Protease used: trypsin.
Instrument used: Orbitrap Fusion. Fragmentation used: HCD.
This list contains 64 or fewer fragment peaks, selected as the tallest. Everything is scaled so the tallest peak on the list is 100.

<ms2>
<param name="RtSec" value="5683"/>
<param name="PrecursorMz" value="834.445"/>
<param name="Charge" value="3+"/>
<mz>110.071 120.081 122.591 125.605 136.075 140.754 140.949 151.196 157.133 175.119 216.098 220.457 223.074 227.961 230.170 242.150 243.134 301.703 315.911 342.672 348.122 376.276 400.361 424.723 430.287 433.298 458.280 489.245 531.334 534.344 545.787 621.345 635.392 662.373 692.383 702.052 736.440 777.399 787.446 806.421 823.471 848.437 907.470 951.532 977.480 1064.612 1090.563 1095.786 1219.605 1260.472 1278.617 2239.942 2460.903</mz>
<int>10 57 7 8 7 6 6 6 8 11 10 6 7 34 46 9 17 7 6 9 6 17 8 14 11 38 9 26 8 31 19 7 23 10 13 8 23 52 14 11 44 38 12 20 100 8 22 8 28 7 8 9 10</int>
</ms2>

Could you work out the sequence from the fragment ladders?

Neutral precursor mass: 2500.313 Da, from m/z 834.445 at charge 3+.

Here is the y series, read from the C-terminus and starting from water plus a proton (19.018):
y1 376.276: +357.258 = K(+229.16)
y2 433.298: +57.022 = G
y3 534.344: +101.046 = T
y4 635.392: +101.048 = T
y5 736.440: +101.048 = T
y6 823.471: +87.031 = S
y7 951.532: +128.061 = Q
y8 1064.612: +113.080 = L/I
Spacing between the final y ion and MH+: 1436.71 = a gap (residues unknown)

We read the b series from the N-terminus, starting from a proton (1.007):
b2 430.287: +429.280 = a gap that could be L/I + S, or T + V, after taking off the terminal +229.16
b3 531.334: +101.047 = T
b4 662.373: +131.039 = M
b5 777.399: +115.026 = D
b6 848.437: +71.038 = A
b7 977.480: +129.043 = E
b8 1090.563: +113.083 = L/I
b9 1219.605: +129.042 = E

b 1219.605 plus y 1064.612 differs from the neutral mass plus two protons by 218.11 = a gap that could be A + F

Reading, N- to C-terminus: <gap 429.280>TMDAELE<gap 218.11>LQSTTTGK(+229.16) (unresolved stretches are given as masses). L = Leu or Ile.

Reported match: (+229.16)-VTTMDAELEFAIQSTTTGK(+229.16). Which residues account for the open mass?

429.280 = (+229.16)-VT (calculated 429.279)
218.11 = FA (calculated 218.106)
Its calculated mass is 2500.314 Da, and the precursor gives 2500.313.

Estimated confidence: secure
Labelled peaks:
m/z 120.081: Imm-F
m/z 216.098: internal QS
m/z 230.170: cleaved tag
m/z 242.150: internal IQ
m/z 243.134: internal EL
m/z 348.122: internal TMD
m/z 376.276: y_1+
m/z 430.287: b_2+
m/z 433.298: y_2+
m/z 531.334: b_3+
m/z 534.344: y_3+
m/z 635.392: y_4+
m/z 662.373: b_4+
m/z 736.440: y_5+
m/z 777.399: b_5+
m/z 823.471: y_6+
m/z 848.437: b_6+
m/z 951.532: y_7+
m/z 977.480: b_7+
m/z 1064.612: y_8+
m/z 1090.563: b_8+
m/z 1219.605: b_9+